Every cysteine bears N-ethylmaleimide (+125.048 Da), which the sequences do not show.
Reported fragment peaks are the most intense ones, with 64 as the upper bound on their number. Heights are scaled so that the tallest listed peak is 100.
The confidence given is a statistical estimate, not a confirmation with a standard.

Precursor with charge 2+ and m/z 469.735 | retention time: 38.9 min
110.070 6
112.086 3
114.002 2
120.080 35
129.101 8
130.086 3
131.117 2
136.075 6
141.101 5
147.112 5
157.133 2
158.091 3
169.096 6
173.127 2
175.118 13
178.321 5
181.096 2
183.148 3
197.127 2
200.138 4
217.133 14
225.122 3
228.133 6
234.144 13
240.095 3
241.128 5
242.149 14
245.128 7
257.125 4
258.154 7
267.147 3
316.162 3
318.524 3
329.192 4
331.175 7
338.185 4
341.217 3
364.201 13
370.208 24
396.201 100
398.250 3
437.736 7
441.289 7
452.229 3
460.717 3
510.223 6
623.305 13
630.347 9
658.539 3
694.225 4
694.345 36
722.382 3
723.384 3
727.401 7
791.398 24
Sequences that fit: {"FPALM[Oxidation]ESK": "99%"}
Mods: oxidation on M5; Elemental formula: C42H67N9O13S; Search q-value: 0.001; Measured neutral mass: 937.455 Da; Stretches of unproven order: M5-E6
Peaks accounted for: 147.112 (y1); 234.144 (y2); 510.223 (y4); 623.305 (y5); 694.345 (y6); 791.398 (y7); 396.201 (y7(2+)); 245.128 (b2); 316.162 (b3); 129.101 (y1-18); 130.086 (y1-17); 630.347 (y6-64); 727.401 (y7-64); 364.201 (y7-64(2+)); 217.133 (a2); 437.736 (p-64(2+)); 141.101 (int(PA-28)); 169.096 (int(PA)); 120.080 (immonium F)

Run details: Species listed for the study: Yarrowia lipolytica and Rhodotorula toruloides. Conditions of this sample: strain: IFO0880; material: cells; method: label-free data-dependent acquisition, Orbitrap Fusion Lumos. Enzyme: trypsin. The spectra were recorded with HCD fragmentation.